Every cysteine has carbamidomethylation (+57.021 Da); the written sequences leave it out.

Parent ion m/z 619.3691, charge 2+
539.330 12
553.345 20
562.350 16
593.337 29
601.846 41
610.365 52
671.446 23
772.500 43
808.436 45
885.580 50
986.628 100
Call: NHTITGLAVALK [99%]
Formula: C55H96N16O16
Calculated mass: 1236.7190 Da
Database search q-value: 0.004
Stretches of unproven order: G6-A8, V9-K12
Ion assignments:
y7	671.446
y8	772.500
y9	885.580
y10	986.628
y11²⁺	562.350
b8	808.436
y11-H2O²⁺	553.345
p-H2O²⁺	610.365

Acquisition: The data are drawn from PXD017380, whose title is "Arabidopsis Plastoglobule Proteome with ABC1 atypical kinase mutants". The biological source of the sample is Arabidopsis thaliana. Sample conditions: strain: Col-0; time: 2.5 weeks growth; medium: soil, 16 hour photoperiod. The proteins had been digested by trypsin. Measurements were performed with Q Exactive as the instrument.